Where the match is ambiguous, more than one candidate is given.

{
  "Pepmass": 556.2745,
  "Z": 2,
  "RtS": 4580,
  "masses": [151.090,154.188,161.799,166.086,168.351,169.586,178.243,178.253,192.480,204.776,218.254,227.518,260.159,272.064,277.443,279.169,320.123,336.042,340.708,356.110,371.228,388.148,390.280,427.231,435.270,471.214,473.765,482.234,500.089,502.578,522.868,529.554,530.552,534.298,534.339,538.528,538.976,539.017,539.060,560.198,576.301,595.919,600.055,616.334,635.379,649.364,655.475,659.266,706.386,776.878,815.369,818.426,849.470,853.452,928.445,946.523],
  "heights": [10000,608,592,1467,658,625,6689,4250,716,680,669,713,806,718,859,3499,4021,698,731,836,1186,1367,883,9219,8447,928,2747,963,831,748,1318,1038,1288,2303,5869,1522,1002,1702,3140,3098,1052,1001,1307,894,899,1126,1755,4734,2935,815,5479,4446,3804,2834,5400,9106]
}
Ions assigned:
y1	166.086
y2	279.169
y3	435.270
y4	534.339
y5	649.364
y6	706.386
y7	853.452
y7++	427.231
b3-H2O	388.148
b5-H2O	560.198
b6-H2O	659.266
b7-H2O	815.369
b8-H2O	928.445
internal-FGD	320.123
Putative IDs:
  EEFGDVRLF: firm, 99%
Elemental formula: C51H74N12O16
Backbone bonds with an ion: 7 of 8
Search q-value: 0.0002
Observed mass: 1110.534 Da
Residues the ladder does not order: none
Apparently also in the isolation window: VYDVVELKF (2+), giving b5 576.301, b7 818.426, y7 849.470, b8 946.523

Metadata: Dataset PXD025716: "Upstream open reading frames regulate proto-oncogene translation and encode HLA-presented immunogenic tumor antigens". The sample was prepared from Homo sapiens. Sample conditions: material: CD34-enriched hematopoietic progenitor cells from mobilized blood; clinical group: benign (no hematological malignancy); extract: HLA class I peptides (W6/32 immunoaffinity); method: nano-LC-MS/MS, Orbitrap Fusion Lumos, CID, positive. A protease was not used on the sample before the peptides were measured. Ions fragmented via CID.